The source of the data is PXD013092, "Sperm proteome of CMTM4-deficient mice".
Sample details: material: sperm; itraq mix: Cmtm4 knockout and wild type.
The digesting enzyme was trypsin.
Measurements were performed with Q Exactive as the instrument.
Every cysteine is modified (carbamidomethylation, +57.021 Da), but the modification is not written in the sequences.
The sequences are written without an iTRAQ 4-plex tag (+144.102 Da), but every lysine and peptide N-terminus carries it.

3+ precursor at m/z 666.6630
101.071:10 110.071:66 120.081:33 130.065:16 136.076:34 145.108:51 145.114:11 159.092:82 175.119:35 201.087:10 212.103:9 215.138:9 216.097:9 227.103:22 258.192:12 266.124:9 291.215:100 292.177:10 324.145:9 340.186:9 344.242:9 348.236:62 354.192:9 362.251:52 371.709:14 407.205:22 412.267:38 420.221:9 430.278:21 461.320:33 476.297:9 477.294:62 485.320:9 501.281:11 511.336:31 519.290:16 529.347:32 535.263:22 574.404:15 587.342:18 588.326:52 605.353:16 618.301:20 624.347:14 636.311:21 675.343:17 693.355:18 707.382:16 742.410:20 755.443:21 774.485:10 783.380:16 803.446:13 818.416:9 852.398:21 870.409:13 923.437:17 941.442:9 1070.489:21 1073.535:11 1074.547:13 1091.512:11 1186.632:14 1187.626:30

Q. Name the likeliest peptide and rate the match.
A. FDQTFSAEWHQWK - 99%

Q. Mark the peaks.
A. [(101.071, "imm Q"), (110.071, "imm H"), (120.081, "imm F"), (145.108, "intact tag"), (159.092, "imm W"), (201.087, "internal-AE"), (266.124, "internal-HQ"), (291.215, "y_1"), (292.177, "b_1"), (324.145, "internal-WH"), (371.709, "y_4^2"), (407.205, "b_2"), (477.294, "y_2"), (535.263, "b_3"), (587.342, "y_3-H2O"), (588.326, "y_3-NH3"), (605.353, "y_3"), (618.301, "b_4-H2O"), (636.311, "b_4"), (742.410, "y_4"), (783.380, "b_5"), (852.398, "b_6-H2O"), (870.409, "b_6"), (923.437, "b_7-H2O"), (941.442, "b_7"), (1070.489, "b_8")]

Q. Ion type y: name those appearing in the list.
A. y1, y2, y3 and y4.

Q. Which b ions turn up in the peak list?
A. b1, b2, b3, b4, b5, b6, b7 and b8.